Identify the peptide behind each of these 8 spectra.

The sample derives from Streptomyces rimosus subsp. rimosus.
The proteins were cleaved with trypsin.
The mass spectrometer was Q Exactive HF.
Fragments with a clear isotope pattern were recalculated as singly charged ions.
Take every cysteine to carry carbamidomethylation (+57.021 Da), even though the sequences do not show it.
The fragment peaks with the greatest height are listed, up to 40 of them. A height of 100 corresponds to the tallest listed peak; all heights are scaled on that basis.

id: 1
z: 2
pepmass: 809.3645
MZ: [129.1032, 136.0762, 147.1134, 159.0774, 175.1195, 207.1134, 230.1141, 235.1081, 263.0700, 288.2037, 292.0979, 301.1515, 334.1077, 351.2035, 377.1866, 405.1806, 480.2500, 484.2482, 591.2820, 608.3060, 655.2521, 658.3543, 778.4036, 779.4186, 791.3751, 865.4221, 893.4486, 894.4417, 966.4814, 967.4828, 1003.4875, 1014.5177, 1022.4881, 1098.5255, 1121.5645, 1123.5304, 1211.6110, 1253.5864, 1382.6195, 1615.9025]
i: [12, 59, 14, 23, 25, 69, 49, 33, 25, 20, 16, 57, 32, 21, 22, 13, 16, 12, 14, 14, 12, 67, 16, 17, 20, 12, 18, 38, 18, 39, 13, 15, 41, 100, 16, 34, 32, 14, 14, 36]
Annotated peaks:
mz,ion
147.1134,y1
893.4486,y9
1022.4881,y10
1121.5645,y11
263.0700,b2
334.1077,b3
129.1032,y1-H2O
301.1515,y7-NH3^2
405.1806,EQF internal
136.0762,imm Y
Sequence: M(+15.99)DAYVEQFQAAGGSK
Assignment confidence: high, 90%
Modified residues: oxidation on M1
Elemental formula: C69H104N18O25S
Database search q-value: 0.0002
Protein: Fumarate hydratase class I (fumB, A0ABY3Z0A9)

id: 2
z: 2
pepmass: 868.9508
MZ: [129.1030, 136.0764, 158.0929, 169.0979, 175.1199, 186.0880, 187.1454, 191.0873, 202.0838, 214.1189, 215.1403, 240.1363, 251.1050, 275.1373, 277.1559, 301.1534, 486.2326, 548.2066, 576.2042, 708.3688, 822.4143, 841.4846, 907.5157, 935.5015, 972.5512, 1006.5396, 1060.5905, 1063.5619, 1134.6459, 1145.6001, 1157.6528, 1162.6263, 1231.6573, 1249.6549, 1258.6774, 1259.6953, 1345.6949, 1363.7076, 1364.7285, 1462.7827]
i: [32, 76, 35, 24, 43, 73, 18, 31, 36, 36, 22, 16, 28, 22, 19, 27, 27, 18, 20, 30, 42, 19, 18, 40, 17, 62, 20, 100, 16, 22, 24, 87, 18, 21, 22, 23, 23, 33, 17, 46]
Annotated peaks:
mz,ion
275.1373,y3
215.1403,b2
708.3688,b7
822.4143,b8
935.5015,b9
1006.5396,b10
1063.5619,b11
1162.6263,b12
1249.6549,b13
1363.7076,b14
1462.7827,b15
1145.6001,b12-NH3
1231.6573,b13-H2O
1345.6949,b14-H2O
187.1454,a2
158.0929,NA-CO internal
186.0880,NA internal
202.0838,SN internal
214.1189,NV internal
301.1534,VSN internal
Sequence: LTGDALHNLAGVSNVNAA
Assignment confidence: very high, 99%
Modified residues: none
Elemental formula: C73H121N23O26
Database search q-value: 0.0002
Protein: Acetyltransferase (GNAT) family protein (SRIMR7_13245, A0ABY3YZH8)

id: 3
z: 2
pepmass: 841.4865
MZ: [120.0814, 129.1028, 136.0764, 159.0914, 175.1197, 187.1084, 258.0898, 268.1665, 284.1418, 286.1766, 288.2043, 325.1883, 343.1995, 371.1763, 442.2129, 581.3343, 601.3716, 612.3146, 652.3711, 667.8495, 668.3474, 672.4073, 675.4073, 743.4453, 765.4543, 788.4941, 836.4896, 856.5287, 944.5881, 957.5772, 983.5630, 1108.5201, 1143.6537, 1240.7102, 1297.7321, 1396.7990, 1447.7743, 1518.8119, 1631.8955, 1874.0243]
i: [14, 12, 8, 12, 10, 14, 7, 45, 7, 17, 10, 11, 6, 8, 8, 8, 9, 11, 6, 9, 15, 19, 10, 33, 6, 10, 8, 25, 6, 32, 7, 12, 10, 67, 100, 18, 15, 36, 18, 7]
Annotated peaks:
mz,ion
175.1197,y1
288.2043,y2
601.3716,y5
672.4073,y6
743.4453,y7
856.5287,y8
957.5772,y9
1143.6537,y10
1240.7102,y11
1297.7321,y12
1396.7990,y13
187.1084,b2
286.1766,b3
268.1665,b3-H2O
284.1418,PW internal
343.1995,SVVG internal
442.2129,GPWT internal
159.0914,imm W
Sequence: VSVVGPWTLAAALELR
Assignment confidence: very high, 99%
Modified residues: none
Elemental formula: C78H128N20O21
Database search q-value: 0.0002
Protein: Cobalamin-independent synthase, Catalytic domain (SRIMR7_11765, A0ABY3YYZ6)

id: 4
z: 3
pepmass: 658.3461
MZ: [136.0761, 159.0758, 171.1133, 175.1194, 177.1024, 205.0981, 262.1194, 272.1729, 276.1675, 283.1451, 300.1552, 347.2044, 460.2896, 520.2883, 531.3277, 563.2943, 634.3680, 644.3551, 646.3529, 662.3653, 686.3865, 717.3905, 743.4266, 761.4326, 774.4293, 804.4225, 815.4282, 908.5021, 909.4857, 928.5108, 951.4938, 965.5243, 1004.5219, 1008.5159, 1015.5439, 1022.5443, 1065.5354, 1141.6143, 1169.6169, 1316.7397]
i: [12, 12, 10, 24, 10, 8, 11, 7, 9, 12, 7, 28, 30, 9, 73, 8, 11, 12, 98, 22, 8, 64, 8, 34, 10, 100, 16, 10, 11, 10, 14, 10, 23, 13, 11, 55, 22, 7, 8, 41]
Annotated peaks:
mz,ion
175.1194,y1
276.1675,y2
347.2044,y3
460.2896,y4
531.3277,y5
646.3529,y6
717.3905,y7
804.4225,y8
951.4938,y9
1008.5159,y10
1065.5354,y11
171.1133,b2
563.2943,b6
662.3653,b7
761.4326,b8
908.5021,b9
965.5243,b10
1022.5443,b11
1169.6169,b12
644.3551,b7-H2O
743.4266,b8-H2O
634.3680,a7
1141.6143,a12
159.0758,SA internal
177.1024,FG-CO internal
205.0981,FG internal
262.1194,FGG internal
300.1552,DAL internal
520.2883,PHSVV internal
Sequence: LGAPHSVVFGGFSADALATR
Assignment confidence: very high, 99%
Modified residues: none
Elemental formula: C89H137N25O26
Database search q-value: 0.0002
Protein: Acetyl-coenzyme A synthetase (acsA2, A0ABY3Z215)

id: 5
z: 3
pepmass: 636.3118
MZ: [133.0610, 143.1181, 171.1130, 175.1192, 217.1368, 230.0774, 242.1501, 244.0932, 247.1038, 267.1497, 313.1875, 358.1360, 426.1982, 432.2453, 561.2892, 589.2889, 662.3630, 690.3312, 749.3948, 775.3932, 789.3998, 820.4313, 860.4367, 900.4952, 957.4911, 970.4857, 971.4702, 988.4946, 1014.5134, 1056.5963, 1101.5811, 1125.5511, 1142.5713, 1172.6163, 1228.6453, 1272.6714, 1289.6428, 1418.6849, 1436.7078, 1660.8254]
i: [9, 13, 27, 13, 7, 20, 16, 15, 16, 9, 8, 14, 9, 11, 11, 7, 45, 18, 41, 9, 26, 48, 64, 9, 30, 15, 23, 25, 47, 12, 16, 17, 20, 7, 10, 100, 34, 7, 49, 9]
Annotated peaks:
mz,ion
175.1192,y1
662.3630,y6
749.3948,y7
820.4313,y8
957.4911,y9
1014.5134,y10
1142.5713,y11
1289.6428,y12
1436.7078,y13
775.3932,y14^2
230.0774,b3
358.1360,b4
1125.5511,y11-NH3
1660.8254,y15-NH3
242.1501,QI internal
244.0932,DQ internal
Sequence: GGDQIFFQGHASPGVYAR
Assignment confidence: very high, 99%
Modified residues: none
Elemental formula: C86H123N25O25
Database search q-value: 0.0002
Protein: Pyruvate dehydrogenase E1 component (aceE1, A0ABY3Z6V9)

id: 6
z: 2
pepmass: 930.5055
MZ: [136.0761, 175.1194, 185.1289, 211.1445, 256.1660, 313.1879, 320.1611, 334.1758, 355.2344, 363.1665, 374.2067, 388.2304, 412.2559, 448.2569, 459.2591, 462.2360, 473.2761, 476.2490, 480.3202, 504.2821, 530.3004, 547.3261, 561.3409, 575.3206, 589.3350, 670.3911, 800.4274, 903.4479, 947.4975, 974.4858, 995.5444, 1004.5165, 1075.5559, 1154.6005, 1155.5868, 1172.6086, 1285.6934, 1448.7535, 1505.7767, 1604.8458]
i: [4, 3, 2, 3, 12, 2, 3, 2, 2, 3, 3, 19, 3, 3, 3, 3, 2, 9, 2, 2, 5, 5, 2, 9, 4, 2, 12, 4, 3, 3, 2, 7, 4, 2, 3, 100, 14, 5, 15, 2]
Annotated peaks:
mz,ion
175.1194,y1
388.2304,y4
800.4274,y8
947.4975,y9
1004.5165,y10
1075.5559,y11
1172.6086,y12
1285.6934,y13
1448.7535,y14
1505.7767,y15
1604.8458,y16
256.1660,b3
355.2344,b4
412.2559,b5
575.3206,b6
1154.6005,y12-H2O
1155.5868,y12-NH3
670.3911,b7-H2O
547.3261,a6
185.1289,AL internal
211.1445,LP internal
320.1611,VGY internal
334.1758,GYL internal
374.2067,YLP internal
136.0761,imm Y
Sequence: AALVGYLPAGFPTVDGGVR
Assignment confidence: very high, 99%
Modified residues: none
Elemental formula: C86H134N22O24
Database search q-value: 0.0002
Protein: Tryptophan synthase alpha chain (trpA, A0ABY3Z9Y0)

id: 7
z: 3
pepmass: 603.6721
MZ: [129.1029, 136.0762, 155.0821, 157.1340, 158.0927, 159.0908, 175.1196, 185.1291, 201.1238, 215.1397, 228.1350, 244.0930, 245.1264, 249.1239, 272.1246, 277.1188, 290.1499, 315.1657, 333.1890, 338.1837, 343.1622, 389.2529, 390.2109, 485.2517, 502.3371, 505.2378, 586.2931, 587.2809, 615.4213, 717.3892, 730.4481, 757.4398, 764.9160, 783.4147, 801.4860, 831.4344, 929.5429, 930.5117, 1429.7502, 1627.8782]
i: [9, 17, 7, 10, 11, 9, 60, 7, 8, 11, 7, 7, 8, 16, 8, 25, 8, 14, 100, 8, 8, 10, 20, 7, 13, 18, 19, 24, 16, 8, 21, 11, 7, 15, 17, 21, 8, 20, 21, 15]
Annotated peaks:
mz,ion
175.1196,y1
389.2529,y3
502.3371,y4
615.4213,y5
730.4481,y6
801.4860,y7
929.5429,y9
201.1238,b2
338.1837,b3
485.2517,b4
783.4147,b8
158.0927,y1-NH3
Sequence: TVHFIGAGPGAADLITLR
Assignment confidence: very high, 99%
Modified residues: none
Elemental formula: C82H133N23O23
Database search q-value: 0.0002
Protein: Precorrin-4 C(11)-methyltransferase (cobM, A0ABY3Z4L9)

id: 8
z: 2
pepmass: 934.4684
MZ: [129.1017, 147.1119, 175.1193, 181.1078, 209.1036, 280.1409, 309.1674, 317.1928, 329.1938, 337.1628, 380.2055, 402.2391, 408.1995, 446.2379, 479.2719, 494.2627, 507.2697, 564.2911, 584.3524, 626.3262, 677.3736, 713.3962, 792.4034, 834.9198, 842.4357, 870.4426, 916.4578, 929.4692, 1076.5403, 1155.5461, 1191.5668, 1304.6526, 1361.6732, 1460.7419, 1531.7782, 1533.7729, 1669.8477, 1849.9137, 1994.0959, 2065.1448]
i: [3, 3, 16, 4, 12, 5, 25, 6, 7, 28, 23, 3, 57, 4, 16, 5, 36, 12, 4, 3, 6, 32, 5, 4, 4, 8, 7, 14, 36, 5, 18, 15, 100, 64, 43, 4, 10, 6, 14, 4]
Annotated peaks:
mz,ion
175.1193,y1
317.1928,y3
446.2379,y4
713.3962,y7
842.4357,y8
929.4692,y9
1076.5403,y10
1191.5668,y11
1304.6526,y12
1361.6732,y13
1460.7419,y14
1531.7782,y15
834.9198,y16^2
870.4426,y17^2
337.1628,b4
408.1995,b5
507.2697,b6
564.2911,b7
677.3736,b8
792.4034,b9
1155.5461,b12
309.1674,a4
380.2055,a5
479.2719,a6
181.1078,AH-CO internal
209.1036,AH internal
280.1409,AAH internal
Sequence: GAAHAVGLDFSEPAVEAAR
Assignment confidence: very high, 99%
Modified residues: none
Elemental formula: C81H126N24O27
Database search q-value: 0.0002
Protein: Methyltransferase domain protein (SRIMR7_18075, A0ABY3Z174)